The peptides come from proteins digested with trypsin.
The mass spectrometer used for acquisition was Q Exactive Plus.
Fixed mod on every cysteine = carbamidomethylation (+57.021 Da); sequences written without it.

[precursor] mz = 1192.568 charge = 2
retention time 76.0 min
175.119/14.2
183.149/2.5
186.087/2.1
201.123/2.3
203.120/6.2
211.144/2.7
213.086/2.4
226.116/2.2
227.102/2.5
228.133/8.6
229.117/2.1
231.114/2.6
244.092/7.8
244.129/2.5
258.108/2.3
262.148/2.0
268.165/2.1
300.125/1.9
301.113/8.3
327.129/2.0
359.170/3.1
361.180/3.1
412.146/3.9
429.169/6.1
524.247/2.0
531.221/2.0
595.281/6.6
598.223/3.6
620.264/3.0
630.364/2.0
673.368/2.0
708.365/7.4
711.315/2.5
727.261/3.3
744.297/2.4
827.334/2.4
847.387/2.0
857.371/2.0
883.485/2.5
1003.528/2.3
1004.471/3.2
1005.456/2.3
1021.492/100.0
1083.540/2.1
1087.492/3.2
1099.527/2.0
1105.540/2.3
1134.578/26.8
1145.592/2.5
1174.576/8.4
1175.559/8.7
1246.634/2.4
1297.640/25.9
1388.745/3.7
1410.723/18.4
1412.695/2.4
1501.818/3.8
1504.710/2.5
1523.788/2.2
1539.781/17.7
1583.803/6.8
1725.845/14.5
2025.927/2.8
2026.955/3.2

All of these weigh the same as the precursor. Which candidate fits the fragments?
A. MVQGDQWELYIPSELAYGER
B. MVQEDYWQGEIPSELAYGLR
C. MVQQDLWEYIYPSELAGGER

Best fit: A
Match counts for b and y ions: 16 for A, 4 for B and 5 for C.

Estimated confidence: secure
Fragment assignments:
- y1, 175.119
- IP-28 internal, 183.149
- QG internal, 186.087
- a2, 203.120
- IP internal, 211.144
- VQ internal, 228.133
- b2, 231.114
- DQ internal, 244.092
- QGD internal, 301.113
- b3, 359.170
- y3, 361.180
- QGDQ internal, 429.169
- y4, 524.247
- b5, 531.221
- y5, 595.281
- y6, 708.365
- b7-18, 827.334
- y9-17, 1004.471
- y9, 1021.492
- b9, 1087.492
- y10, 1134.578
- y11, 1297.640
- y12, 1410.723
- y13, 1539.781
- y14, 1725.845
- y17, 2025.927